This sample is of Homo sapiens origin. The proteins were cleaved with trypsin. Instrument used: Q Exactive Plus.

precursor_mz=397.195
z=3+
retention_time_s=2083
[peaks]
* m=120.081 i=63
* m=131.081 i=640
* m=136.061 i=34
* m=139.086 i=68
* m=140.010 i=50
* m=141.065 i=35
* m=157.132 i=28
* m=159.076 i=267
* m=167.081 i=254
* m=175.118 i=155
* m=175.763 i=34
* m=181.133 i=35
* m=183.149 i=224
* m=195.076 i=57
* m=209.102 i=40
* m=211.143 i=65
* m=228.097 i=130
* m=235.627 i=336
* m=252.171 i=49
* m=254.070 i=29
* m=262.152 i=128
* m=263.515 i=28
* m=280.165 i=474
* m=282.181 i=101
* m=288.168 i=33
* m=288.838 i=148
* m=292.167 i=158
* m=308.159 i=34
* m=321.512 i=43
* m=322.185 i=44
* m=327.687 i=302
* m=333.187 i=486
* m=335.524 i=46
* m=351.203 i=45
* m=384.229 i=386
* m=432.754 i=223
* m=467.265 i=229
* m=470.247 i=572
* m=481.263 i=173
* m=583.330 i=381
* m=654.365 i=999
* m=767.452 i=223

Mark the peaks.
y6: 654.365
a2: 131.081
y4: 470.247
y3: 333.187
y7^2: 384.229
y5: 583.330
y4^2: 235.627
y6^2: 327.687
b2: 159.076
y9-H3PO4^2: 467.265
int PL-CO: 183.149
y8^2: 432.754
y7: 767.452
y5^2: 292.167
y1: 175.118
y8^3: 288.838
b3-H3PO4: 228.097
y2: 262.152
int PLA: 282.181
int PL: 211.143
int ALH: 322.185
int HA: 209.102
b2-H2O: 141.065

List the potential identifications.
SAS(ph)PLALHASR, probability 98%